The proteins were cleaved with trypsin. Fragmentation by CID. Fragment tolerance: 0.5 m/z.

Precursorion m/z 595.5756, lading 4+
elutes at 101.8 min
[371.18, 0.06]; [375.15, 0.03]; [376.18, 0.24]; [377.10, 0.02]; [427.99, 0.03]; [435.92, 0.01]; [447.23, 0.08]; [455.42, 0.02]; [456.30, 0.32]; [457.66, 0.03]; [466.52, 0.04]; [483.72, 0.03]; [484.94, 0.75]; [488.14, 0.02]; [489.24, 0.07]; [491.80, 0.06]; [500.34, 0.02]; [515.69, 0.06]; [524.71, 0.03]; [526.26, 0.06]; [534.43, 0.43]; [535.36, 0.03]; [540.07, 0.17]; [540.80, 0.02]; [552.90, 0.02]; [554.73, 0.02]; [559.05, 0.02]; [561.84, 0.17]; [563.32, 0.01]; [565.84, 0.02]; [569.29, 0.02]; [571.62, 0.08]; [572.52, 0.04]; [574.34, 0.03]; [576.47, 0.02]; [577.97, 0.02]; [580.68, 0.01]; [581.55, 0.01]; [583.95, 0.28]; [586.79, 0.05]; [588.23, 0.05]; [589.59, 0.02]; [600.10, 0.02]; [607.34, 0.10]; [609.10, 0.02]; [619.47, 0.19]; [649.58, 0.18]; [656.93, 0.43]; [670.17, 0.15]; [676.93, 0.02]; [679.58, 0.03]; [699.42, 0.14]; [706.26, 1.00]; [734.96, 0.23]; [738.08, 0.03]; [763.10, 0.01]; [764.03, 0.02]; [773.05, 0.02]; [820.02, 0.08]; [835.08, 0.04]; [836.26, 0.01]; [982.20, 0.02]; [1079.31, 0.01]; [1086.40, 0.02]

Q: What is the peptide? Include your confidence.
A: (+229.16)-ISFEEFC(+57.02)AVVGGLDIHK(+229.16)
Match confidence: 99%
Close rivals: -

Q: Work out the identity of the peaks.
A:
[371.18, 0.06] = unknown; [375.15, 0.03] = unknown; [376.18, 0.24] = y1; [377.10, 0.02] = y1+i; [427.99, 0.03] = unknown; [435.92, 0.01] = unknown; [447.23, 0.08] = unknown; [455.42, 0.02] = unknown; [456.30, 0.32] = y6^2; [457.66, 0.03] = unknown; [466.52, 0.04] = unknown; [483.72, 0.03] = unknown; [484.94, 0.75] = y7^2; [488.14, 0.02] = unknown; [489.24, 0.07] = unknown; [491.80, 0.06] = unknown; [500.34, 0.02] = unknown; [515.69, 0.06] = unknown; [524.71, 0.03] = unknown; [526.26, 0.06] = unknown; [534.43, 0.43] = y8^2; [535.36, 0.03] = unknown; [540.07, 0.17] = unknown; [540.80, 0.02] = unknown; [552.90, 0.02] = unknown; [554.73, 0.02] = unknown; [559.05, 0.02] = unknown; [561.84, 0.17] = unknown; [563.32, 0.01] = unknown; [565.84, 0.02] = unknown; [569.29, 0.02] = unknown; [571.62, 0.08] = unknown; [572.52, 0.04] = unknown; [574.34, 0.03] = unknown; [576.47, 0.02] = unknown; [577.97, 0.02] = unknown; [580.68, 0.01] = unknown; [581.55, 0.01] = unknown; [583.95, 0.28] = y9^2; [586.79, 0.05] = unknown; [588.23, 0.05] = unknown; [589.59, 0.02] = unknown; [600.10, 0.02] = unknown; [607.34, 0.10] = b8^2; [609.10, 0.02] = unknown; [619.47, 0.19] = y10^2; [649.58, 0.18] = unknown; [656.93, 0.43] = b9^2; [670.17, 0.15] = unknown; [676.93, 0.02] = unknown; [679.58, 0.03] = unknown; [699.42, 0.14] = y11^2; [706.26, 1.00] = b4 or b10^2; [734.96, 0.23] = b11^2; [738.08, 0.03] = unknown; [763.10, 0.01] = unknown; [764.03, 0.02] = unknown; [773.05, 0.02] = unknown; [820.02, 0.08] = b13^2; [835.08, 0.04] = unknown; [836.26, 0.01] = unknown; [982.20, 0.02] = unknown; [1079.31, 0.01] = unknown; [1086.40, 0.02] = unknown